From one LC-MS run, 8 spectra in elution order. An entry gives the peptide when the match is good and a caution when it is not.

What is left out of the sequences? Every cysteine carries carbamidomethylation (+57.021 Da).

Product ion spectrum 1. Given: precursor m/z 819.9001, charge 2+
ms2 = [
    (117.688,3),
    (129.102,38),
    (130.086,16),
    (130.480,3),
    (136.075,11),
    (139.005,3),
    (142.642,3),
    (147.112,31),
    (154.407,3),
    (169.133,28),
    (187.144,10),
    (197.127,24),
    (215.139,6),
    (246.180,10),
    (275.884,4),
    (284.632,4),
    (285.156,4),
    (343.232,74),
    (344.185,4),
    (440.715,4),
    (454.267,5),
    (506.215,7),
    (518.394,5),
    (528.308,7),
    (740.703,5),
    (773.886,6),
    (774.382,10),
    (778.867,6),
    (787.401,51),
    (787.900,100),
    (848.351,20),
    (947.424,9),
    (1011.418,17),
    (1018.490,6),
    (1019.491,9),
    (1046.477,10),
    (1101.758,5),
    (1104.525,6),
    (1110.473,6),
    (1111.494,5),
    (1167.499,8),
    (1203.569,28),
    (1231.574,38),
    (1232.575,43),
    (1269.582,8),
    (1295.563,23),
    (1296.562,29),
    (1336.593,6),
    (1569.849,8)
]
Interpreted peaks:
| m/z | ion |
|---|---|
| 147.112 | y1 |
| 246.180 | y2 |
| 343.232 | y3 |
| 528.308 | y5 |
| 848.351 | b7 |
| 1011.418 | b8 |
| 506.215 | b8^2+ |
| 1110.473 | b9 |
| 1167.499 | b10 |
| 1295.563 | b11 |
| 129.102 | y1-H2O |
| 130.086 | y1-NH3 |
| 454.267 | y4-NH3 |
| 1046.477 | b9-CH4SO |
| 787.401 | precursor-CH4SO^2+ |
| 285.156 | int VGQ |
| 136.075 | imm. Y |
| 787.900 | precursor-CH4SO^2+ 13C |
| 1296.562 | b11 13C |
Rank 1: M(+15.99)RETAENYVGQPVK at M+1 (confidence 99%)
Calculated mass: 1636.7879 Da | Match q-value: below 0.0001

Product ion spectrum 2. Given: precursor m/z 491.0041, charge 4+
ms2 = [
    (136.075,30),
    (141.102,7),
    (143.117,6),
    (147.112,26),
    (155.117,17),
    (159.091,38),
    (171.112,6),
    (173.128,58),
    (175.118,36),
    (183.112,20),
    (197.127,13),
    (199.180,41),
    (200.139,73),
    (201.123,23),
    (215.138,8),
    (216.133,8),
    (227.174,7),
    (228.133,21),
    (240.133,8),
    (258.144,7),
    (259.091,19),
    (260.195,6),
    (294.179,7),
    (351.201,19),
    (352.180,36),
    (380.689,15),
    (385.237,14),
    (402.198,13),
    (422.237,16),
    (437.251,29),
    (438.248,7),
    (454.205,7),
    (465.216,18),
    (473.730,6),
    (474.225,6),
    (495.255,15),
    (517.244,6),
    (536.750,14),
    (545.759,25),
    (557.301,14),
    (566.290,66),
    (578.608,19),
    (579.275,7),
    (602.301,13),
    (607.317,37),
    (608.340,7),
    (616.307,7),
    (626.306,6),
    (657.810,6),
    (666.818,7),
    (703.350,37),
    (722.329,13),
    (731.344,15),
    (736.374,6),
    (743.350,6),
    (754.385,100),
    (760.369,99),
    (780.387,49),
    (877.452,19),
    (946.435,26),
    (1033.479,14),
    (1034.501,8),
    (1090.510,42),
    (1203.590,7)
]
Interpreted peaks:
| m/z | ion |
|---|---|
| 175.118 | y1 |
| 437.251 | y3 |
| 566.290 | y4 |
| 703.350 | y5 |
| 352.180 | y5^2+ |
| 760.369 | y6 |
| 380.689 | y6^2+ |
| 946.435 | y7 |
| 473.730 | y7^2+ |
| 1033.479 | y8 |
| 517.244 | y8^2+ |
| 1090.510 | y9 |
| 545.759 | y9^2+ |
| 1203.590 | y10 |
| 602.301 | y10^2+ |
| 666.818 | y11^2+ |
| 731.344 | y12^2+ |
| 578.608 | y15^3+ |
| 616.307 | y16^3+ |
| 227.174 | b2 |
| 743.350 | y6-NH3 |
| 465.216 | y7-NH3^2+ |
| 536.750 | y9-H2O^2+ |
| 657.810 | y11-H2O^2+ |
| 722.329 | y12-H2O^2+ |
| 199.180 | a2 |
| 143.117 | int LG-CO |
| 171.112 | int LG |
| 216.133 | int SK |
| 240.133 | int KE-H2O |
| 258.144 | int KE |
| 259.091 | int EE |
| 402.198 | int GSKE |
| 136.075 | imm. Y |
| 159.091 | imm. W |
Rank 1: ILGSKEEIGSWGHEYVR at M+1 (confidence 99%)
Calculated mass: 1958.9850 Da | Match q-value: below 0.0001

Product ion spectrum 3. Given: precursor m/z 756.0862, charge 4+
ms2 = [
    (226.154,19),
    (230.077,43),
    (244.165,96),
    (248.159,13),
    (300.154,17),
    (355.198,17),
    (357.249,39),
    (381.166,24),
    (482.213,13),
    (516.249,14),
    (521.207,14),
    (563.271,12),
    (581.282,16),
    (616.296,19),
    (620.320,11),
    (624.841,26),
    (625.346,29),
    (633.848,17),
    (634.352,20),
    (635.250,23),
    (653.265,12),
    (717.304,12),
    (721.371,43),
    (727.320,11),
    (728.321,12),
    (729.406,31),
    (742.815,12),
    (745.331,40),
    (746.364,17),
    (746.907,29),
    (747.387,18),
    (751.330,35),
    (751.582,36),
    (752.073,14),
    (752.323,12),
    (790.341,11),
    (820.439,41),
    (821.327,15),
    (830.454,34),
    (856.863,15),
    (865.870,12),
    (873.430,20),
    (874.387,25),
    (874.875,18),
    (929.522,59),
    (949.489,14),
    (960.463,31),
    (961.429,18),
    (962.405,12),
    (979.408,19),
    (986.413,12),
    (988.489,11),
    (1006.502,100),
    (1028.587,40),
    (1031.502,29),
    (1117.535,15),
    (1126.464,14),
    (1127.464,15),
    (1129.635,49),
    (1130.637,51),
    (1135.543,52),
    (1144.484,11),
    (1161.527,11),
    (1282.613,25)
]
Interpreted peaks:
| m/z | ion |
|---|---|
| 244.165 | y2 |
| 616.296 | y5 |
| 745.331 | y6 |
| 873.430 | y7 |
| 960.463 | y8 |
| 1031.502 | y9 |
| 516.249 | y9^2+ |
| 874.387 | y15^2+ |
| 653.265 | b7 |
| 1144.484 | b11 |
| 865.870 | b16^2+ |
| 226.154 | y2-H2O |
| 355.198 | y3-H2O |
| 727.320 | y6-H2O |
| 728.321 | y6-NH3 |
| 521.207 | b6-H2O |
| 635.250 | b7-H2O |
| 821.327 | b8-H2O |
| 979.408 | b10-H2O |
| 1126.464 | b11-H2O |
| 1127.464 | b11-NH3 |
| 742.815 | b14-H2O^2+ |
| 856.863 | b16-H2O^2+ |
| 986.413 | b18-NH3^2+ |
| 751.330 | precursor-NH3^4+ |
| 751.582 | precursor-NH3^4+ 13C |
Rank 1: EGSGAHNWGTFKDDLDEEASKENEEPK at M+2 (confidence 90%)
Calculated mass: 3018.3115 Da | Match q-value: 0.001

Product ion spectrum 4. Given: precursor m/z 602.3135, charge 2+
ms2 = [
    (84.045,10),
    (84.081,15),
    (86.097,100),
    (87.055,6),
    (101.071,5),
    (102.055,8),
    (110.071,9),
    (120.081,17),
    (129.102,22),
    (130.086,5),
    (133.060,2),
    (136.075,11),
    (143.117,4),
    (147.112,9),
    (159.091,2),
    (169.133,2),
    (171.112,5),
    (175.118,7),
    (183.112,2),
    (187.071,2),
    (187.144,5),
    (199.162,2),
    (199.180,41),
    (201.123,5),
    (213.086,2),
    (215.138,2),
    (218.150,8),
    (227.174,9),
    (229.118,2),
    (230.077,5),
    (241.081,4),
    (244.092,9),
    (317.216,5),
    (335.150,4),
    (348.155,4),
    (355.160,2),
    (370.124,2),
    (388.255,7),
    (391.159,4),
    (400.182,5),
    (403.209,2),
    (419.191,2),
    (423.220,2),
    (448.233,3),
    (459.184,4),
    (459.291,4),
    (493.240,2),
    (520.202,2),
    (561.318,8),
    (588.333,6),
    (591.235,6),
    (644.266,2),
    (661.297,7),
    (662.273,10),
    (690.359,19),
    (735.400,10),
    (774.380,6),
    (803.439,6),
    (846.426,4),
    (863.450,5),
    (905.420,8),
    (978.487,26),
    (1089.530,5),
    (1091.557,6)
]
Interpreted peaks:
| m/z | ion |
|---|---|
| 175.118 | y1 |
| 335.150 | y2 |
| 448.233 | y3 |
| 561.318 | y4 |
| 690.359 | y5 |
| 803.439 | y6 |
| 1089.530 | y9 |
| 171.112 | b2 |
| 400.182 | b4 |
| 143.117 | a2 |
| 84.045 | imm. E-H2O |
| 86.097 | imm. L/I |
| 87.055 | imm. N |
| 102.055 | imm. E |
Rank 1: LGNDIELICR at M+1 (confidence 98%)
Calculated mass: 1201.6125 Da | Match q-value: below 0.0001

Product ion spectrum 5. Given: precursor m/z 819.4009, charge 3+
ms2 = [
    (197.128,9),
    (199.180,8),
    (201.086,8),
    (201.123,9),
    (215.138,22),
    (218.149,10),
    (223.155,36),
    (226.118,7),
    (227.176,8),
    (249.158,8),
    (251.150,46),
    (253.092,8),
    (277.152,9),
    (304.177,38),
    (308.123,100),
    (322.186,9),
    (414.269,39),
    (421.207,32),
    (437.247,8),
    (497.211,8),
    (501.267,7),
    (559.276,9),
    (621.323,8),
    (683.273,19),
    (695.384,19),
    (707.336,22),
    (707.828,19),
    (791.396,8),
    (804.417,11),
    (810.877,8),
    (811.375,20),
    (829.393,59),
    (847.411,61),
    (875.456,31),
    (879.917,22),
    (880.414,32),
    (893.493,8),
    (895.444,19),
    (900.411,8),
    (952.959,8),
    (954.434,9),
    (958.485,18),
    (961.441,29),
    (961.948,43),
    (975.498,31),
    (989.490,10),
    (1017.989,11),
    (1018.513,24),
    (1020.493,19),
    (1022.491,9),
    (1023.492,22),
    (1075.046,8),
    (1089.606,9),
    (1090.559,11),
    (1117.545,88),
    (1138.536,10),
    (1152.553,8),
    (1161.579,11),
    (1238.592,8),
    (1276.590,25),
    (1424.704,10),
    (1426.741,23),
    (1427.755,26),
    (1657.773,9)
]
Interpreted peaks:
| m/z | ion |
|---|---|
| 621.323 | y6 |
| 847.411 | y8 |
| 975.498 | y9 |
| 1090.559 | y10 |
| 1161.579 | y11 |
| 1276.590 | y12 |
| 707.336 | y13^2+ |
| 1657.773 | y15 |
| 829.393 | y15^2+ |
| 879.917 | y16^2+ |
| 961.441 | y17^2+ |
| 1017.989 | y18^2+ |
| 308.123 | b3 |
| 421.207 | b4 |
| 895.444 | b8 |
| 958.485 | y9-NH3 |
| 497.211 | int PFHD |
| 683.273 | int PFHDAD |
| 880.414 | y16^2+ 13C |
| 961.948 | y17^2+ 13C |
Rank 1: SGYLIYTPFHDADKPETNTGTK at M+1 (confidence 99%)
Calculated mass: 2454.1703 Da | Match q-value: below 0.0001

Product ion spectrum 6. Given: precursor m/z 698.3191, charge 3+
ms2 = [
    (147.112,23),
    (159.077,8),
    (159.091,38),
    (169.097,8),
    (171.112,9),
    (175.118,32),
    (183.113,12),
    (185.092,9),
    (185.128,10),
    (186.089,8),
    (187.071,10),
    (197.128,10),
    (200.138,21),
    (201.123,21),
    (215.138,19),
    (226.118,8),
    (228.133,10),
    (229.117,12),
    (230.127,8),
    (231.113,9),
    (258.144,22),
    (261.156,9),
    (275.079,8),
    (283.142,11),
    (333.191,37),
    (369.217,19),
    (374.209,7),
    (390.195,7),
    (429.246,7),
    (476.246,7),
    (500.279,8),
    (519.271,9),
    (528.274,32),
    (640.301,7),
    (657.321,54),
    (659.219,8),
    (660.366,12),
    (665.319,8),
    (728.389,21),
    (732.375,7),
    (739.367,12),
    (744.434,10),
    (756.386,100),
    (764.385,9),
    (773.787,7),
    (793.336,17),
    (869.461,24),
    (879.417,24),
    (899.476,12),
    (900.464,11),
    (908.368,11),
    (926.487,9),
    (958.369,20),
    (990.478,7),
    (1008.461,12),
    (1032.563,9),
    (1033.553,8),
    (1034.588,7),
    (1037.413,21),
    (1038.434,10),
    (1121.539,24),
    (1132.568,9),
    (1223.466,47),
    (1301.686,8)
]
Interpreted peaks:
| m/z | ion |
|---|---|
| 147.112 | y1 |
| 333.191 | y2 |
| 519.271 | y3 |
| 793.336 | y5 |
| 908.368 | y6 |
| 1037.413 | y7 |
| 1223.466 | y9 |
| 528.274 | b5 |
| 657.321 | b6 |
| 756.386 | b7 |
| 869.461 | b8 |
| 926.487 | b9 |
| 169.097 | b2-NH3 |
| 283.142 | b3-H2O |
| 640.301 | b6-NH3 |
| 739.367 | b7-NH3 |
| 500.279 | a5 |
| 728.389 | a7 |
| 159.077 | int GE-CO |
| 171.112 | int IG |
| 187.071 | int GE |
| 200.138 | int NI-CO |
| 201.123 | int EV-CO |
| 228.133 | int NI |
| 229.117 | int EV |
| 275.079 | int CN |
| 159.091 | imm. W |
Rank 1: KGDNIEVIGEEDCNWWK at M+1 (confidence 99%)
Calculated mass: 2090.9368 Da | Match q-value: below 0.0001

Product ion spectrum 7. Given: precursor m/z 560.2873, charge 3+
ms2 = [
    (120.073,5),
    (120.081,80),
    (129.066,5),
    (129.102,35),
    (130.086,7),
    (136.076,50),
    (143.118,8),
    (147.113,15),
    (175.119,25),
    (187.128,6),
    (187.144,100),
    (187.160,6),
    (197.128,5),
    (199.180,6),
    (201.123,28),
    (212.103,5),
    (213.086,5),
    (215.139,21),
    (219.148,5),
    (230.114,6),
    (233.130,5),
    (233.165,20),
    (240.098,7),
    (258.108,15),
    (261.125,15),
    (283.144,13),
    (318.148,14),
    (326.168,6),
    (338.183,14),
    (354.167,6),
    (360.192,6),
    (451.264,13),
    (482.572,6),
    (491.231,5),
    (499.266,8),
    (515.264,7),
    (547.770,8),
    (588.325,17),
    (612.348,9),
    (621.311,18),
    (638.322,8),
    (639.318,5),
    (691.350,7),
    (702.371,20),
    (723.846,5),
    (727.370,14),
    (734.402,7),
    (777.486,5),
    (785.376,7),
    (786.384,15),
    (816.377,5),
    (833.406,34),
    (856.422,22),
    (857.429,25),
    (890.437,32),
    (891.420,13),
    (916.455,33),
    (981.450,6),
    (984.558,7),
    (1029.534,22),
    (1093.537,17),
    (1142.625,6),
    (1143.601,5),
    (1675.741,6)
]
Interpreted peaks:
| m/z | ion |
|---|---|
| 175.119 | y1 |
| 338.183 | y2 |
| 451.264 | y3 |
| 588.325 | y4 |
| 702.371 | y5 |
| 833.406 | y6 |
| 1093.537 | y8 |
| 215.139 | b2 |
| 816.377 | y6-NH3 |
| 1029.534 | y8-CH4SO |
| 723.846 | y11-NH3^2+ |
| 197.128 | b2-H2O |
| 326.168 | b3-NH3 |
| 187.144 | a2 |
| 136.076 | imm. Y |
Rank 1: TIQEILM(+15.99)MNHLYR at M+1 (confidence 98%)
Calculated mass: 1676.8378 Da | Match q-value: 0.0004

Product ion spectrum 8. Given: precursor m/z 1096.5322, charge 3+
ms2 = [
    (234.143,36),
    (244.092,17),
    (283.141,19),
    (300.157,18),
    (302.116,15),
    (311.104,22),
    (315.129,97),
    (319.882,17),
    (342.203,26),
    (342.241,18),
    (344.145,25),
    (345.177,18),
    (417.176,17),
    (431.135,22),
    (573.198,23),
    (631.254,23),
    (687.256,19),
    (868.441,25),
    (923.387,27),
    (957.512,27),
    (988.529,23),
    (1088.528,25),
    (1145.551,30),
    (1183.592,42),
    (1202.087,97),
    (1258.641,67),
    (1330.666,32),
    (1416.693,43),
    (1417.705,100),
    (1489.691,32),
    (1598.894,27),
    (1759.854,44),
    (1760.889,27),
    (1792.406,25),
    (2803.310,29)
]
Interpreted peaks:
| m/z | ion |
|---|---|
| 234.143 | y2 |
| 868.441 | y8 |
| 1416.693 | y13 |
| 1759.854 | y16 |
| 315.129 | b3 |
| 1145.551 | b20^2+ |
| 345.177 | y3-H2O |
| 342.203 | int ILD |
| 344.145 | int LDD |
| 573.198 | int DFYM(+15.99) |
| 1417.705 | y13 13C |
Rank 1: AQDFYM(+15.99)ILDDVSITELSFGKEYTAAVESK at M+1 (confidence 60%)

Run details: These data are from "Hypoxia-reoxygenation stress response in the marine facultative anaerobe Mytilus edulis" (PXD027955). Sample source (organism): Mytilus edulis. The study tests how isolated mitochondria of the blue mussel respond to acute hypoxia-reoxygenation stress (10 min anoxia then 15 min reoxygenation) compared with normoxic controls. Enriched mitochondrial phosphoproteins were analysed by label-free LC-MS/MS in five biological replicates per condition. Sample conditions: material: digestive gland mitochondria; extract: phosphoprotein enrichment; treatment: hypoxia-reoxygenation (10 min anoxia, 15 min reoxygenation). Digestion: trypsin. Spectra from Q Exactive.